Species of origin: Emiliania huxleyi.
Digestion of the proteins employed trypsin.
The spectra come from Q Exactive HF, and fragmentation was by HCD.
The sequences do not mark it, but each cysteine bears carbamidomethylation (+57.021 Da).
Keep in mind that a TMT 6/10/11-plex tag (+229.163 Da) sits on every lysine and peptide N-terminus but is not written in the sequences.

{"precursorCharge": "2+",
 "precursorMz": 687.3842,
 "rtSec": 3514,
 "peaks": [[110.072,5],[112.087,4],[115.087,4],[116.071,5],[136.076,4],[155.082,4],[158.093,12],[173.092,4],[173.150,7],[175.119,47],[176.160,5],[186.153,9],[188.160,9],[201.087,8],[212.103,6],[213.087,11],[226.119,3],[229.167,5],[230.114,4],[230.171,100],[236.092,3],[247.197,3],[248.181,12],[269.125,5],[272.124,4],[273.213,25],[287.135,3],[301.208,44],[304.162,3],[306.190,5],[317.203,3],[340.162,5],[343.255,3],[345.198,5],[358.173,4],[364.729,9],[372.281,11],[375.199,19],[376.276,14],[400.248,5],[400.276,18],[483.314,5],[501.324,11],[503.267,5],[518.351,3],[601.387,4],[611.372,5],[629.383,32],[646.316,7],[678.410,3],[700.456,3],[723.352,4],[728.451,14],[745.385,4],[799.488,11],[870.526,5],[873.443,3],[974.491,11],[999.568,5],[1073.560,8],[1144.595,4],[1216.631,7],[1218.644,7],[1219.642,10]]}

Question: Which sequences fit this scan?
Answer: AVTQVAAEAER (0.99)

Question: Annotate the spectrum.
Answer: 175.119 [y1 +R], 304.162 [y2 +E], 375.199 [y3 +A], 646.316 [y6 +AAE], 745.385 [y7 +V], 873.443 [y8 +Q], 974.491 [y9 +T], 1073.560 [y10 +V], 301.208 [b1 +A], 400.276 [b2 +V], 501.324 [b3 +T], 629.383 [b4 +Q], 728.451 [b5 +V], 799.488 [b6 +A], 870.526 [b7 +A], 999.568 [b8 +E], 158.093 [y1-NH3], 287.135 [y2-NH3], 358.173 [y3-NH3], 483.314 [b3-H2O], 611.372 [b4-H2O], 273.213 [a1], 372.281 [a2], 601.387 [a4], 700.456 [a5], 173.092 [int. AE-CO], 201.087 [int. AE], 212.103 [int. TQ-H2O], 230.114 [int. TQ], 272.124 [int. AAE], 112.087 [Imm-R-NH3], 230.171 [intact tag]